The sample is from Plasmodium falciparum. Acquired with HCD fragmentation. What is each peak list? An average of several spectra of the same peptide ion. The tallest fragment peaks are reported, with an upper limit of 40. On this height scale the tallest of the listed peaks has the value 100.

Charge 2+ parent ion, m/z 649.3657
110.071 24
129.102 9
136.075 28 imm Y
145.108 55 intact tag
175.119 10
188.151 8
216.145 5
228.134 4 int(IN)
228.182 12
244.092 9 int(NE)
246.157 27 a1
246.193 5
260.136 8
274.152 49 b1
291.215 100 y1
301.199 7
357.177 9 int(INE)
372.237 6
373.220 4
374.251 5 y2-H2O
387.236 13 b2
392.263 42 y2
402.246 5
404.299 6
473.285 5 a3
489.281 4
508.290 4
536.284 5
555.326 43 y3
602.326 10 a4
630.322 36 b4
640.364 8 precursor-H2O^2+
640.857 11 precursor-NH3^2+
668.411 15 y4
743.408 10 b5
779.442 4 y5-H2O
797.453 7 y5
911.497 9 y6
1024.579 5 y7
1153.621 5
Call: (itraq4)-EINEIYTK(itraq4)
Probability: 99%
PTMs: an iTRAQ 4-plex tag on the N-terminus and an iTRAQ 4-plex tag on K8 | Calculated monoisotopic mass: 1296.7169 Da | Explained intensity: 80% | Cleavages seen: 7 of 7 | Order not shown by the fragments: none